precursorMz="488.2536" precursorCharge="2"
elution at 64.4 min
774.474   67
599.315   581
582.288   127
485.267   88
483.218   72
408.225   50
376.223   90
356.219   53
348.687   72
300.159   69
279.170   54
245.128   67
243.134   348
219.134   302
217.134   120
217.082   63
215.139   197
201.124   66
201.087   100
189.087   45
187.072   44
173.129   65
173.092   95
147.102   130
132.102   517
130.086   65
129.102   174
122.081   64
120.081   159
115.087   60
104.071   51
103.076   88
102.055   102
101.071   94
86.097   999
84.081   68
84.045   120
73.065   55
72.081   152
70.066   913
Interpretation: IELEGSQSL (secure, 98%)
Elemental formula: C41H70N10O17; Cleavages seen: 4 of 8; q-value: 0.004; From protein: Active breakpoint cluster region-related protein (ABR, Q12979); Protein positions: 557-565; Measured neutral mass: 974.493 Da; Order not fixed by the main ion series: I1-E2, E4-Q7
Peak labels:
| m/z | ion |
|---|---|
| 132.102 | y1 |
| 219.134 | y2 |
| 243.134 | b2 |
| 356.219 | b3 |
| 201.124 | y2-H2O |
| 215.139 | a2 |
| 84.045 | E-H2O immonium |
| 86.097 | L/I immonium |
| 101.071 | Q immonium |
| 102.055 | E immonium |

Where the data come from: The sample was sourced from Homo sapiens. The sample: strain: HMy2.C1R transfected with HLA-B*40:02; material: B lymphoblastoid cells; extract: HLA class I-bound peptides (W6/32 immunoaffinity, acid elution). Digestion protocol: none (no protease). Data were collected with HCD fragmentation on Q Exactive.